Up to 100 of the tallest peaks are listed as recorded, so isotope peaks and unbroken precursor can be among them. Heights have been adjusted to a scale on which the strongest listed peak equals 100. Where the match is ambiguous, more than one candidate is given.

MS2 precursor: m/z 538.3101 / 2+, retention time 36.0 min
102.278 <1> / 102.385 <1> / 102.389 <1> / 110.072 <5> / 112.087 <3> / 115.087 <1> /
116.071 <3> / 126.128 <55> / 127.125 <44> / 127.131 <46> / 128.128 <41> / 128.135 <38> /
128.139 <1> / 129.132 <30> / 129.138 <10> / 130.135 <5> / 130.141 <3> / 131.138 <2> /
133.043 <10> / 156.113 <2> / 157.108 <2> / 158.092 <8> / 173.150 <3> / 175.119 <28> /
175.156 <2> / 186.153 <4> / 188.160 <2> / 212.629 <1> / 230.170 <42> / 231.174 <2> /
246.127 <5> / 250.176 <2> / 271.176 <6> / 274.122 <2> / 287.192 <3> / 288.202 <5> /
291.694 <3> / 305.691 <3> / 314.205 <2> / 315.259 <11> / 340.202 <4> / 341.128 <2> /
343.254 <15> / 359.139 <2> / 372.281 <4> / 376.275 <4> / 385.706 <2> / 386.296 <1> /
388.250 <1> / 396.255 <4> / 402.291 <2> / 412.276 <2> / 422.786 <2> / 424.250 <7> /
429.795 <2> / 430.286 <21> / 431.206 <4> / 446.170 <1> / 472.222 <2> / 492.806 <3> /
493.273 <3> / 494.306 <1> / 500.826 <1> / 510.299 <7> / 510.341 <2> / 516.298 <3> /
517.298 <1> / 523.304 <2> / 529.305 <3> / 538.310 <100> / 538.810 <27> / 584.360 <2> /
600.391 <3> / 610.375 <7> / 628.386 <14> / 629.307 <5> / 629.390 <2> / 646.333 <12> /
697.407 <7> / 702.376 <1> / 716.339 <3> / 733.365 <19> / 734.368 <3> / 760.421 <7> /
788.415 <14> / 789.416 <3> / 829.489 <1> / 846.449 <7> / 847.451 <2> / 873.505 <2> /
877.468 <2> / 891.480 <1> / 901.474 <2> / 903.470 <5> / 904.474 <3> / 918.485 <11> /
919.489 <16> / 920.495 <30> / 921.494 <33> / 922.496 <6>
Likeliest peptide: (tmt)-LSPTC(cam)LR
Confidence in the match: 99%
Molecular formula: C43[13C]4H83N12[15N]O13S | Precursor error: -0.2 ppm | Matched intensity: 74% | Cleavages seen: 5 of 6 | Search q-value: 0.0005 | From protein: Signal-induced proliferation-associated protein 1 (Sipa1, Q6I7S1) | Location: 301-307 | Order not shown by the fragments: P3-T4
Explained peaks:
  175.119 y1 +R
  288.202 y2 +L
  646.333 y5 +PTC(cam)
  733.365 y6 +S
  343.254 b1 +(tmt)-L
  430.286 b2 +S
  628.386 b4 +PT
  788.415 b5 +C(cam)
  157.108 y1-H2O
  158.092 y1-NH3
  271.176 y2-NH3
  431.206 y3-NH3
  629.307 y5-NH3
  716.339 y6-NH3
  412.276 b2-H2O
  610.375 b4-H2O
  315.259 a1
  402.291 a2
  600.391 a4
  760.421 a5
  529.305 precursor-H2O++
  538.310 precursor++
  341.128 internal-PTC(cam)-H2O
  359.139 internal-PTC(cam)
  446.170 internal-SPTC(cam)
  472.222 internal-PTC(cam)L
  112.087 immonium R-NH3
  133.043 immonium C(cam)
  230.170 cleaved tag
  126.128 reporter ion
  127.125 reporter ion
  127.131 reporter ion
  128.128 reporter ion
  128.135 reporter ion
  128.139 reporter ion
  129.132 reporter ion
  129.138 reporter ion
  130.135 reporter ion
  130.141 reporter ion
  131.138 reporter ion
  231.174 cleaved tag isotope
  538.810 precursor++ isotope
  629.390 b4 isotope
  734.368 y6 isotope
  789.416 b5 isotope

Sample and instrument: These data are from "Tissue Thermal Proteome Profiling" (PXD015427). Organism: Rattus norvegicus. The peptides result from digestion with trypsin. Fragmentation by HCD; spectra measured on Q Exactive.